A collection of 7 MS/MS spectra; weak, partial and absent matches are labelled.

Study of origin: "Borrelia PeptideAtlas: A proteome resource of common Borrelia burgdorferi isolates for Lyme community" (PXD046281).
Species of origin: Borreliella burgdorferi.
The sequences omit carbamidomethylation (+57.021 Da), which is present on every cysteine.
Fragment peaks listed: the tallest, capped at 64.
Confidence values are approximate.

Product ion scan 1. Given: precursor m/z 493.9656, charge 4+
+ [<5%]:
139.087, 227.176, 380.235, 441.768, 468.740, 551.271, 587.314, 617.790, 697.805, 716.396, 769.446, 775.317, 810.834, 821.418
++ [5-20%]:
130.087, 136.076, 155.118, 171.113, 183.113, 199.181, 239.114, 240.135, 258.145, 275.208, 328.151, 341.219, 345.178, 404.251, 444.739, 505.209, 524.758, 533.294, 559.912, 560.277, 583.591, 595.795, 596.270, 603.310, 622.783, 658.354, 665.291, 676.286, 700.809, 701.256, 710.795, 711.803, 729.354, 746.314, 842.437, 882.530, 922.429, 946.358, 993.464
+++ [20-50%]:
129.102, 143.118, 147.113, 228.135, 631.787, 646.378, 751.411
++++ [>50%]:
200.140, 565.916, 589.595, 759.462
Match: unknown

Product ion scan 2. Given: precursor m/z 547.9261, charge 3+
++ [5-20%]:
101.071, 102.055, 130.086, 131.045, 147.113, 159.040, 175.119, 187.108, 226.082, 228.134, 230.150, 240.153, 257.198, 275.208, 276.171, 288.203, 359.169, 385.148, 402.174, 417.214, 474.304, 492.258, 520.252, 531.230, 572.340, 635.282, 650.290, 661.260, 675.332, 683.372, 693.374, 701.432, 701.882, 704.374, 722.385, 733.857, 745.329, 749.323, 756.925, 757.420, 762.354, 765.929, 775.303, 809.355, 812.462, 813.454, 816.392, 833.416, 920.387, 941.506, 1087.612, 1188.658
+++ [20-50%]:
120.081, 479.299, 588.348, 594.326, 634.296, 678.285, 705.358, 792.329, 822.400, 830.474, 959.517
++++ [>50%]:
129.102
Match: [Acetyl]-DSRFEN[Deamidated]QQDGFKK
P(correct): 0.75
Lower-ranked matches: [Acetyl]-DSRFENQQDGFKK isolated at M+1 [0.15]
Deamidation and a 13C precursor both add about 1 Da.
Explained peaks (best match): 129.102 -> y1-H2O; 594.326 -> y5; 479.299 -> y4; 120.081 -> immonium F; 705.358 -> y6-NH3; 722.385 -> y6; 147.113 -> y1; 101.071 -> immonium Q; 520.252 -> internal-SRFE; 275.208 -> y2; 833.416 -> y7-NH3; 130.086 -> y1-NH3; 102.055 -> immonium E; 417.214 -> y7-NH3++; 733.857 -> y12-H2O++; 704.374 -> y6-H2O; 257.198 -> y2-H2O; 240.153 -> y4++

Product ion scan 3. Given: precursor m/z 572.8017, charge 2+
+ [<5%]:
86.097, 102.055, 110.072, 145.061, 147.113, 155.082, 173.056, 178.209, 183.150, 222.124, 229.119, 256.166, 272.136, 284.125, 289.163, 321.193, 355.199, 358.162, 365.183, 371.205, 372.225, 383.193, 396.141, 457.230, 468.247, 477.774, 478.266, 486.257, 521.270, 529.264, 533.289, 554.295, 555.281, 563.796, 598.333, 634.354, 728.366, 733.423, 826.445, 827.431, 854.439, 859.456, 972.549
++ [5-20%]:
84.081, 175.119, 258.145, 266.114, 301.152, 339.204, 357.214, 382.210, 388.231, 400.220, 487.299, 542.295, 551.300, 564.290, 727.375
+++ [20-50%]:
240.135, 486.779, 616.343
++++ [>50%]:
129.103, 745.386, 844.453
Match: [Acetyl]-EKVEEVVNR isolated at M+1
P(correct): 0.99
Lower-ranked matches: nothing close
Explained peaks: 745.386 -> y6; 844.453 -> y7; 616.343 -> y5; 486.779 -> y8++; 487.299 -> y4; 388.231 -> y3; 357.214 -> internal-KVE; 564.290 -> parent-NH3++ iso1; 727.375 -> y6-H2O; 84.081 -> immonium K-NH3; 175.119 -> y1; 339.204 -> internal-KVE-H2O; 972.549 -> y8; 289.163 -> y2; 728.366 -> y6-NH3; 272.136 -> y2-NH3; 358.162 -> internal-VEE; 478.266 -> y8-NH3++; 102.055 -> immonium E; 598.333 -> y5-H2O; 827.431 -> y7-NH3; 229.119 -> internal-VE; 371.205 -> y3-NH3; 457.230 -> internal-VEEV; 486.257 -> internal-KVEE; 563.796 -> parent-NH3++; 826.445 -> y7-H2O; 477.774 -> y8-H2O++

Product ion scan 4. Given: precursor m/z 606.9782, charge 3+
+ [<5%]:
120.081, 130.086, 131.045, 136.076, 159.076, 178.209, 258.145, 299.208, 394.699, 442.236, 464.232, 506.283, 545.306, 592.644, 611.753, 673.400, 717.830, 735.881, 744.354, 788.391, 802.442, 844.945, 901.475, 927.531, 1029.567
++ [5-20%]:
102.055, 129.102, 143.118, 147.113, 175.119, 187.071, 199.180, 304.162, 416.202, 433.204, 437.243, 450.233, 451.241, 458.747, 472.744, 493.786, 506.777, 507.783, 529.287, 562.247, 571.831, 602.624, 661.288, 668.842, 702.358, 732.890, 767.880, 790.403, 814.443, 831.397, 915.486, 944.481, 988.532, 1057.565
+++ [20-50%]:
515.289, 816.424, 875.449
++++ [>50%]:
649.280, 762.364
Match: [Acetyl]-SGTRKEELLLSEEER isolated at M+1
P(correct): 0.99
Lower-ranked matches: nothing close
Explained peaks: 649.280 -> y5; 762.364 -> y6; 875.449 -> y7; 515.289 -> internal-TRKE; 562.247 -> y4; 304.162 -> y2; 175.119 -> y1; 433.204 -> y3; 988.532 -> y8; 187.071 -> b2; 102.055 -> a1; 844.945 -> y14++; 159.076 -> a2; 258.145 -> internal-KE; 744.354 -> y6-H2O

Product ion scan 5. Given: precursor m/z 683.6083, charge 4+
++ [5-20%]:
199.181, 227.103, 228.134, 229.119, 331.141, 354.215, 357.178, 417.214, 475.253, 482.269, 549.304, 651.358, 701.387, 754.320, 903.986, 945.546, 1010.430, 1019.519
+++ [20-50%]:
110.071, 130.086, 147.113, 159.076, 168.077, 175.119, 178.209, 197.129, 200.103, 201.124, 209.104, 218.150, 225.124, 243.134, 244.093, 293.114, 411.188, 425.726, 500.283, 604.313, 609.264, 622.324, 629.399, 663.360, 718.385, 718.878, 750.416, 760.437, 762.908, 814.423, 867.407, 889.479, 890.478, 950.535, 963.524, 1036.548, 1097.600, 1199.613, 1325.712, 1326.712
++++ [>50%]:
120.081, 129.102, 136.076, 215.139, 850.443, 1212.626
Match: KIHENLDLNEAQIDFSIKFEQAK isolated at M+1
P(correct): 0.85
Lower-ranked matches: nothing close
Explained peaks: 129.102 -> y1-H2O; 120.081 -> immonium F; 850.443 -> b7; 1212.626 -> y10; 147.113 -> y1; 425.726 -> b7++; 750.416 -> y6; 110.071 -> immonium H; 950.535 -> y8; 200.103 -> internal-AQ; 244.093 -> internal-EN; 762.908 -> y13++; 1097.600 -> y9; 1326.712 -> y11 iso1; 1325.712 -> y11; 718.878 -> y12-NH3++; 663.360 -> y11++; 130.086 -> y1-NH3; 218.150 -> y2; 963.524 -> b8; 718.385 -> b6-NH3; 201.124 -> y2-NH3; 357.178 -> internal-ENL; 549.304 -> y9++; 482.269 -> b8++; 417.214 -> b7-NH3++; 475.253 -> y4; 229.119 -> internal-LD; 228.134 -> internal-NL

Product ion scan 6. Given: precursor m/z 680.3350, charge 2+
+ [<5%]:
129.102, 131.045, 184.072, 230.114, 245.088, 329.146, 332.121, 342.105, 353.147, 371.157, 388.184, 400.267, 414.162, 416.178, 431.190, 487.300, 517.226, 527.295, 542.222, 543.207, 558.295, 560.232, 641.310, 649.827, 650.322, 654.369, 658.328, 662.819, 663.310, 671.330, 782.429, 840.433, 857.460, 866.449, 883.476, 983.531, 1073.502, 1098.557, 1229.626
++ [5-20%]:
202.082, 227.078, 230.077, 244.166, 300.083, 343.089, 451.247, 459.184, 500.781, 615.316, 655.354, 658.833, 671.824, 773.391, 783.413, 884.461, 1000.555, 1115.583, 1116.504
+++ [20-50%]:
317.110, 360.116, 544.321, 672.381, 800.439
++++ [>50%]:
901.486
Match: no reliable match

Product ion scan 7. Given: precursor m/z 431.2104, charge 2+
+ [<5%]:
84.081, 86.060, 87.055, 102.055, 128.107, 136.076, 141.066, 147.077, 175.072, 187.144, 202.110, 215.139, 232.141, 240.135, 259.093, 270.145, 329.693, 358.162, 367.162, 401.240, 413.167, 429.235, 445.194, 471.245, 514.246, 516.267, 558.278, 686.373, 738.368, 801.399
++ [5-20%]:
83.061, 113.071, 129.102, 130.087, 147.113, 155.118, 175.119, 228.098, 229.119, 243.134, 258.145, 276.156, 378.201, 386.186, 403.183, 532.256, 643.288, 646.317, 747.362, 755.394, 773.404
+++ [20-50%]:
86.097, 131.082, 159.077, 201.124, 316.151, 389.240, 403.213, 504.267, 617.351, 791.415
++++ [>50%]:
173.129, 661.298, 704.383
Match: [Acetyl]-N[Deamidated]SIEN[Deamidated]LK
P(correct): 0.90
Lower-ranked matches: nothing close
Explained peaks: 704.383 -> y6; 504.267 -> y4; 86.097 -> immonium L/I; 617.351 -> y5; 147.113 -> y1; 129.102 -> y1-H2O; 130.087 -> y1-NH3; 102.055 -> immonium E; 84.081 -> immonium K-NH3; 358.162 -> b3; 686.373 -> y6-H2O; 445.194 -> internal-SIEN[Deamidated]; 471.245 -> internal-IEN[Deamidated]L